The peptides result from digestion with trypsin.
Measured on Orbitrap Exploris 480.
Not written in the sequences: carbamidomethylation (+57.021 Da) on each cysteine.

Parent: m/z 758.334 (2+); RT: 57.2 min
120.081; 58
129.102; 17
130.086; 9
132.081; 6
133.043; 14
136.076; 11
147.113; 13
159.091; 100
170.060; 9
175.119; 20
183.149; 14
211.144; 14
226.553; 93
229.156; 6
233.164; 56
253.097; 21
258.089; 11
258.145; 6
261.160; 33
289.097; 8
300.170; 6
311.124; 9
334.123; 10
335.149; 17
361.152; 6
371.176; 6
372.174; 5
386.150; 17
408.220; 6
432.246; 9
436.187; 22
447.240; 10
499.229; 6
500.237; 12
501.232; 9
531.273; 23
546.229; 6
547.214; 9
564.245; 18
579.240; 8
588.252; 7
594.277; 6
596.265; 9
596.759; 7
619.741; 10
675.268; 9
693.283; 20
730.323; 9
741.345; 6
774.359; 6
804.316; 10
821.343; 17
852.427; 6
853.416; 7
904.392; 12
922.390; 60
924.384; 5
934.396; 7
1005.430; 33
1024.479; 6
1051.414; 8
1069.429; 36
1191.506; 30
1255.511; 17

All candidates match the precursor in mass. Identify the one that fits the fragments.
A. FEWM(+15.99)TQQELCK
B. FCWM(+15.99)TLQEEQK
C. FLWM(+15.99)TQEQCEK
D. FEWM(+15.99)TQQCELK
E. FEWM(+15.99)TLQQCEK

The answer is C. The number of matched b and y ions is 1 for A, 1 for B, 11 for C, 1 for D and 3 for E.

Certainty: 99%
Labelled peaks:
y(1)	147.113
y(3)	436.187
y(4)	564.245
y(5)	693.283
y(6)	821.343
y(7)	922.390
y(8)	1069.429
y(9)	1255.511
b(2)	261.160
b(3)	447.240
b(4)	594.277
y(1)-18	129.102
y(1)-17	130.086
y(2)-18	258.145
y(4)-18	546.229
y(4)-17	547.214
y(5)-18	675.268
y(6)-17	804.316
y(7)-18	904.392
y(8)-64	1005.430
y(8)-18	1051.414
y(9)-64	1191.506
y(9)-17^2+	619.741
a(2)	233.164
int QC	289.097
int LW	300.170
int WM(+15.99)	334.123
immonium F	120.081
immonium C(cam)	133.043
immonium W	159.091